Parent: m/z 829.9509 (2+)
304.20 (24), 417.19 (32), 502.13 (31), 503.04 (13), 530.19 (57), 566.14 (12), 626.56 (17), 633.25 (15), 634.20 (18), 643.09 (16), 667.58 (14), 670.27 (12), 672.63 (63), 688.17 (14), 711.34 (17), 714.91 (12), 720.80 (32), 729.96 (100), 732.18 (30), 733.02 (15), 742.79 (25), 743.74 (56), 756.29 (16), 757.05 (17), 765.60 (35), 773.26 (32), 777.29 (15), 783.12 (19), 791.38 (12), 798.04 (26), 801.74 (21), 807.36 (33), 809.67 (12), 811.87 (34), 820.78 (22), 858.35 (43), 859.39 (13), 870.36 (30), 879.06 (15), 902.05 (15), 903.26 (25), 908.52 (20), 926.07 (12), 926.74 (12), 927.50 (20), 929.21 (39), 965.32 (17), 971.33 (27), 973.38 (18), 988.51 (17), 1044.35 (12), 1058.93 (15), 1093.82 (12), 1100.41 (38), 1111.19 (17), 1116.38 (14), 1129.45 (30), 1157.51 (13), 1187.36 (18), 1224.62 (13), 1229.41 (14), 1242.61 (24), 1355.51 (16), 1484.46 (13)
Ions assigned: 729.96 [y12^2] | 530.19 [y4] | 858.35 [y7] | 929.21 [b8] | 1100.41 [y9] | 773.26 [y13^2] | 417.19 [y3] | 1129.45 [b10] | 971.33 [y8] | 304.20 [y2] | 1242.61 [b11] | 820.78 [precursor-H2O^2] | 783.12 [b7-H2O] | 1355.51 [b12] | 643.09 [y5] | 688.17 [b6] | 1229.41 [y10] | 1224.62 [b11-H2O] | 1484.46 [b13] | 859.39 [y7 iso1] | 670.27 [b6-H2O]
Matches: {"ISTQEELQSLLLER": "secure"}
Mods: none | Molecular formula: C71H123N19O26 | Precursor mass error: -0.9 ppm | Matched intensity: 40% | Bonds covered: 12 of 13 | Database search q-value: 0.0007 | Order not fixed by the main ion series: T3-Q4

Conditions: The proteins had been digested by trypsin. Instrument used: Orbitrap Fusion Lumos. Fragmentation used: CID. MS2 resolution: low (0.5 m/z tolerance).